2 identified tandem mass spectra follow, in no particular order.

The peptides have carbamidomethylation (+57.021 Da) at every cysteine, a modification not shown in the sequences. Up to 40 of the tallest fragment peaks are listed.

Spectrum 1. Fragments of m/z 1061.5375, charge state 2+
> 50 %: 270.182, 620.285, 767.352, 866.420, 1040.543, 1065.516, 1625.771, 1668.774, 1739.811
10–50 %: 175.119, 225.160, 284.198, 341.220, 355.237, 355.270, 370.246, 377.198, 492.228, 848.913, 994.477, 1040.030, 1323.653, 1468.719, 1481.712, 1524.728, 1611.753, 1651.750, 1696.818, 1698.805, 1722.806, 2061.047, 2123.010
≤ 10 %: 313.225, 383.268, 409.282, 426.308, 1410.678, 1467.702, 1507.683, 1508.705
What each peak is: 175.119 = y1 +R, 377.198 = y3 +AM, 492.228 = y4 +D, 620.285 = y6 +GA, 767.352 = y7 +F, 866.420 = y8 +V, 994.477 = y9 +Q, 1065.516 = y10 +A, 1323.653 = y12 +SK[Carbamyl], 1410.678 = y13 +S, 1467.702 = y14 +G, 1524.728 = y15 +G, 1611.753 = y16 +S, 1668.774 = y17 +G, 1739.811 = y18 +A, 270.182 = b3 +VGL, 383.268 = b4 +I, 1507.683 = y15-NH3, 1651.750 = y17-NH3, 1722.806 = y18-NH3, 1040.543 = b12-NH3, 355.270 = a4, 284.198 = internal GLI, 355.237 = internal GLIA
Proposed sequence: VGLIAGSGGSSK[Carbamyl]AQVFGADAMR
Est. probability: 0.90
Elemental formula: C89H148N28O30S
Explained intensity: 74%
Stretches of unproven order: V1-L3, S11-K12, G17-A18, A20-M21

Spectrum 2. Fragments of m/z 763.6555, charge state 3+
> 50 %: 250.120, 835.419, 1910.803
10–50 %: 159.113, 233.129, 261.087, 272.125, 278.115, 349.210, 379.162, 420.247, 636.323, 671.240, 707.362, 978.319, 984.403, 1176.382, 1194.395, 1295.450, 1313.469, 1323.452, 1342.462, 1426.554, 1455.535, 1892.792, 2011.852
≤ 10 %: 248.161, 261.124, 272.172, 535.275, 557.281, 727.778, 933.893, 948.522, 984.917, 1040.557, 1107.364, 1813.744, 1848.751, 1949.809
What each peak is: 248.161 = y2 +TK, 349.210 = y3 +T, 420.247 = y4 +A, 535.275 = y5 +D, 636.323 = y6 +T, 707.362 = y7 +A, 835.419 = y9 +AG, 1813.744 = y17, 1910.803 = y18 +P, 2011.852 = y19 +T, 278.115 = b2 +NY, 379.162 = b3 +T, 1107.364 = b9, 1194.395 = b10 +S, 1892.792 = y18-H2O, 261.087 = b2-NH3, 1176.382 = b10-H2O, 1323.452 = b11-H2O, 250.120 = a2, 233.129 = internal PY-CO, 261.124 = internal PY
Proposed sequence: NYTPYEGDESFLAGATDATTK, carrying a calcium ion in place of two protons (+37.947 Da) at an undetermined site
Est. probability: 0.90

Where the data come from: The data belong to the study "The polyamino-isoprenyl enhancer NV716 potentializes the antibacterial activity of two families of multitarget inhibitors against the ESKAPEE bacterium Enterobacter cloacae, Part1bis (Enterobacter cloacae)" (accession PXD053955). The material is from Enterobacter cloacae. The sample was digested using trypsin. Acquisition was done on Q Exactive Plus. Where isotope peaks gave a fragment's charge, it was converted to its singly charged m/z.